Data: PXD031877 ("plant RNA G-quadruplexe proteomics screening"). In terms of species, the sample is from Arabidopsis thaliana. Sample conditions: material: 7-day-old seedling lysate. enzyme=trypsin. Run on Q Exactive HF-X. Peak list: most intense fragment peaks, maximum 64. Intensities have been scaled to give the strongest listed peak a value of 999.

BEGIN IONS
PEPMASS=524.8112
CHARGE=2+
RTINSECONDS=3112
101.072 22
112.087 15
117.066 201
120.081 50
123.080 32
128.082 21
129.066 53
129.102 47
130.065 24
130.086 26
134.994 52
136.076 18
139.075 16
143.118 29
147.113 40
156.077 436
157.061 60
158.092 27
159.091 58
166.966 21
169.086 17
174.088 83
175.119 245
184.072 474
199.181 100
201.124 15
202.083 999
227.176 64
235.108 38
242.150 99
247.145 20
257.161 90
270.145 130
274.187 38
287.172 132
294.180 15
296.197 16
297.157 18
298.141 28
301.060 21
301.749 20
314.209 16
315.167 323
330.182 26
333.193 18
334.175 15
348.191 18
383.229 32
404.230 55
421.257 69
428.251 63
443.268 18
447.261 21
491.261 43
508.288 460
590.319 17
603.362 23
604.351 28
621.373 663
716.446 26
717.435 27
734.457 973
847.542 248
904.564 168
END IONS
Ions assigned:
175.12: y1
274.19: y2
421.26: y3
508.29: y4
621.37: y5
734.46: y6
847.54: y7
904.56: y8
202.08: b2
315.17: b3
428.25: b4
158.09: y1-NH3
257.16: y2-NH3
404.23: y3-NH3
491.26: y4-NH3
603.36: y5-H2O
604.35: y5-NH3
716.45: y6-H2O
717.44: y6-NH3
184.07: b2-H2O
297.16: b3-H2O
117.07: a1
174.09: a2
287.17: a3
199.18: IL-CO internal
201.12: LS internal
227.18: IL internal
235.11: SF internal
247.15: FV internal
296.20: LLS-H2O internal
314.21: LLS internal
330.18: LSF-H2O internal
334.18: SFV internal
348.19: LSF internal
447.26: LSFV internal
112.09: Imm-R-NH3
120.08: Imm-F
Assignment: [+57.0215]-SGILLSFVR (90%)
Chemical formula: C48H81N13O13; Share of listed intensity explained: 81%